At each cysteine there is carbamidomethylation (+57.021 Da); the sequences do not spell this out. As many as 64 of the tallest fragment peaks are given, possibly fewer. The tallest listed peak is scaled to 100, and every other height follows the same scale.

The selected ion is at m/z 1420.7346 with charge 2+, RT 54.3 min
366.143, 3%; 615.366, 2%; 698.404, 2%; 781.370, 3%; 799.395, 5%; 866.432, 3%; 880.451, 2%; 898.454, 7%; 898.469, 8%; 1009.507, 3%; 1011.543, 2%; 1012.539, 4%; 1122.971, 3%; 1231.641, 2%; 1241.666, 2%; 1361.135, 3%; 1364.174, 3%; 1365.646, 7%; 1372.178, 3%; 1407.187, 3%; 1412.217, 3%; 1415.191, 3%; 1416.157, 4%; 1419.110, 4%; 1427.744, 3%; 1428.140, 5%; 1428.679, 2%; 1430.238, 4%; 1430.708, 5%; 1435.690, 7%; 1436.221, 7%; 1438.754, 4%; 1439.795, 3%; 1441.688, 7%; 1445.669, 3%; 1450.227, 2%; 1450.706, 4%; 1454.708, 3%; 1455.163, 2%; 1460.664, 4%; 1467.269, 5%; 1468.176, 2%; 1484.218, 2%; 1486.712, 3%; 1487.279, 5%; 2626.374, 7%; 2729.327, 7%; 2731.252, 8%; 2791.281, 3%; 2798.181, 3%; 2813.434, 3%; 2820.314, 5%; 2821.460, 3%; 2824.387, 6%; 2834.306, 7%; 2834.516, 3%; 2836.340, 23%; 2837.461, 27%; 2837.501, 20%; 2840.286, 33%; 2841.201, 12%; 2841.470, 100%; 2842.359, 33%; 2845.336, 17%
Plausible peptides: {"NTLADGGGIVLPGVIQNPDGSYSINNVR": 0.60}
Precursor neutral mass: 2839.455 Da
Matched peaks:
y5	615.366
y9	1009.507
b9	799.395
b10	898.469
b11	1011.543
y13-H2O	1445.669
y19-H2O^2+	1012.539
b9-H2O	781.370
b10-H2O	880.451
prec-NH3^2+	1412.217

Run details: The sample analysed here came from Chryseobacterium nematophagum. Sample details: material: culture supernatant (secreted proteins); time: overnight culture; extract: TCA precipitation. The sample was digested using trypsin. The peptides were measured on timsTOF HT.